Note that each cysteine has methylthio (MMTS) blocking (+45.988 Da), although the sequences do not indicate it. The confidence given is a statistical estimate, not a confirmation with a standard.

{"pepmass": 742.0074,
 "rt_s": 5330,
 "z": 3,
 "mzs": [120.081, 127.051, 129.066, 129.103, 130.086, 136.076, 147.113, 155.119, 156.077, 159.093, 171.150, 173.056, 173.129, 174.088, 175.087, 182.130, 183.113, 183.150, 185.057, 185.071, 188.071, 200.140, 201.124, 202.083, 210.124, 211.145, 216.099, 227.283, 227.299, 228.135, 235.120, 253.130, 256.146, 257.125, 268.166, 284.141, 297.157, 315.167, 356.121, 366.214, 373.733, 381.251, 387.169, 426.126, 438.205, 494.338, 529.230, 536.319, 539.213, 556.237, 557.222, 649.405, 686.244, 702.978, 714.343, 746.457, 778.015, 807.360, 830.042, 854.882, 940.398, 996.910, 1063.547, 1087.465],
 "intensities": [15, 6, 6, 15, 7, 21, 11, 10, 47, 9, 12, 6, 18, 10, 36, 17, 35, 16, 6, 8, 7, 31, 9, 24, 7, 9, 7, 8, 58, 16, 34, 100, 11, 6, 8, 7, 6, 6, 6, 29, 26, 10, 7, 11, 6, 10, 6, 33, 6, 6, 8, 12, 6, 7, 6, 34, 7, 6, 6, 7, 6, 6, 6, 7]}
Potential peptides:
  GDNSSLSNTGNNDDSPLGILPH [high, 90%]
Formula: C90H142N28O38; Precursor error: -1.6 ppm; Backbone bonds with an ion: 8 of 21; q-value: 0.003; Specificity: one end was not made by the enzyme
Peak annotations:
| m/z | ion |
|---|---|
| 156.08 | y1 |
| 253.13 | y2 |
| 366.21 | y3 |
| 536.32 | y5 |
| 649.41 | y6 |
| 746.46 | y7 |
| 373.73 | y7++ |
| 1063.55 | y10 |
| 173.06 | b2 |
| 235.12 | y2-H2O |
| 356.12 | b4-H2O |
| 556.24 | b6-H2O |
| 557.22 | b6-NH3 |
| 268.17 | int. PLG |
| 297.16 | int. LSN-H2O |
| 315.17 | int. LSN |
| 381.25 | int. PLGI |
| 494.34 | int. PLGIL |

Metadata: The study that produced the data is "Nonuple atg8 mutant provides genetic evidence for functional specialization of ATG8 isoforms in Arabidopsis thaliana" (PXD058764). Species of origin: Arabidopsis thaliana. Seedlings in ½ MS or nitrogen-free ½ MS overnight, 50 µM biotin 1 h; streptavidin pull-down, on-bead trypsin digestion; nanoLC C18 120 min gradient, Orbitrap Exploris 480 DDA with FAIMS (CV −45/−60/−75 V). The sample: strain: Col-0; material: seedlings, 7-day-old; extract: streptavidin pull-down of biotinylated proteins, on-bead trypsin digest. Proteins were digested with trypsin. Tandem mass spectra were obtained on Orbitrap Exploris 480 by means of HCD fragmentation.